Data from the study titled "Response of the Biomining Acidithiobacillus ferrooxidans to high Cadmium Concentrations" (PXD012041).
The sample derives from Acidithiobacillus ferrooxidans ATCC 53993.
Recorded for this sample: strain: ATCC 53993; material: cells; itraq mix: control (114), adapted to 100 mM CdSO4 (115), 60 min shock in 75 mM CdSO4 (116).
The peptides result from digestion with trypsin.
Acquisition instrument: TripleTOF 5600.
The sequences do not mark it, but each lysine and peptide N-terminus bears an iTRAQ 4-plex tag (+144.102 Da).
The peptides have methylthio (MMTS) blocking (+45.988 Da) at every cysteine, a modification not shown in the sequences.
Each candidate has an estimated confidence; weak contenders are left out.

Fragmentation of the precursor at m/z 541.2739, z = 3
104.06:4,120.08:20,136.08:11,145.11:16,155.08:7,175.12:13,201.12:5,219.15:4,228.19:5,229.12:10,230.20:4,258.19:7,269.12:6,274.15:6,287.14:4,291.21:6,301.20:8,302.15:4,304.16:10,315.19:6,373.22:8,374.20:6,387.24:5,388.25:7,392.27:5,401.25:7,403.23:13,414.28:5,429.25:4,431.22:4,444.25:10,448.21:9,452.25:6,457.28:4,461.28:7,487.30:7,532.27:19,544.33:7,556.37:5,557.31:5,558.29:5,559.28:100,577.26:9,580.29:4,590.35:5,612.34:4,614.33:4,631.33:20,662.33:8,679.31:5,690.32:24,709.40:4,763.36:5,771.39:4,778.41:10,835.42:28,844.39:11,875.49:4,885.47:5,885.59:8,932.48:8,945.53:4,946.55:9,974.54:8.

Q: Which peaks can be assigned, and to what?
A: 175.12 y1, 304.16 y2, 403.23 y3, 532.27 y4, 631.33 y5, 778.41 y6, 835.42 y7, 932.48 y8, 258.19 b1, 387.24 b2, 444.25 b3, 559.28 b4, 690.32 b5, 844.39 b7, 287.14 y2-NH3, 230.20 a1, 662.33 a5, 201.12 internal VE-CO, 229.12 internal VE, 302.15 internal PGF, 120.08 imm F

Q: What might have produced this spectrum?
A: LEGDMPGFVEVER
Match probability: 99%

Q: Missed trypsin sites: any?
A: No missed cleavages.